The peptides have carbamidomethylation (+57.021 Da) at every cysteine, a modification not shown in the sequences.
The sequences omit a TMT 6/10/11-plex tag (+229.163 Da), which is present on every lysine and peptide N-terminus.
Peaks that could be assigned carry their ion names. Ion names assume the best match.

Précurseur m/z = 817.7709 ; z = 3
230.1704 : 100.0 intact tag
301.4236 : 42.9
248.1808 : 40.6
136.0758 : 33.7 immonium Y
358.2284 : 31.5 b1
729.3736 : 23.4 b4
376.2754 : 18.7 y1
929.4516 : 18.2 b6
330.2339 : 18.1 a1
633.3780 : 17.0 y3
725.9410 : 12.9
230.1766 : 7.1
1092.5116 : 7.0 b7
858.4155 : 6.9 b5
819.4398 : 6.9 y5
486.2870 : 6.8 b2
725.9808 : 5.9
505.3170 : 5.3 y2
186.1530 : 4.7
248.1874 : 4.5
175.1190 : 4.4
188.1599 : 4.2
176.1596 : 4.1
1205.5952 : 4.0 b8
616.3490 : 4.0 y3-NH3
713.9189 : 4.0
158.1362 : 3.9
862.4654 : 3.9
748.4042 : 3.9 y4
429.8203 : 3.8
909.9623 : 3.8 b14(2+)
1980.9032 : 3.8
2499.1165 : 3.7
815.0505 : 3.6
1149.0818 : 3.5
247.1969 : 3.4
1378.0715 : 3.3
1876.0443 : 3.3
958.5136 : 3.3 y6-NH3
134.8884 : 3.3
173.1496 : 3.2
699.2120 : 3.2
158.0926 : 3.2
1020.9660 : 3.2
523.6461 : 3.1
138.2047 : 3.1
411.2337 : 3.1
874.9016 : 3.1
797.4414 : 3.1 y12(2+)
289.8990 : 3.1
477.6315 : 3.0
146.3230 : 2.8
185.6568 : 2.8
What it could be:
1. QQQDEAYLASLRADQEK	99%
Modified residues: only the fixed ones
Precursor mass error: +4.1 ppm
Bonds covered: 12 of 16
From protein: FAS-associated factor 2 (Faf2, Q3TDN2)
Protein positions: 291-307
Species: Mus musculus
Measured neutral mass: 2450.291 Da
Residues whose order the peaks leave open: Q3-D4, A9-R12

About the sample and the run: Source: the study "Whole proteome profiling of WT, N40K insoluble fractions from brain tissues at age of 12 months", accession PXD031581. Sample species: Mus musculus. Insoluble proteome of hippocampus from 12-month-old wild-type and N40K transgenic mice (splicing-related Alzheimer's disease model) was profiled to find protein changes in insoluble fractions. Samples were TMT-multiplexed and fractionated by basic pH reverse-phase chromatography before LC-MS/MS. Sample details: run type: fraction series; material: hippocampus; time: 12 months of age; extract: RIPA-insoluble fraction (8 M urea, 2% SDS); tmt mix: wild type and N40K transgenic; fraction: 28. enzyme=trypsin. Note that the data were acquired on Q Exactive HF with HCD fragmentation.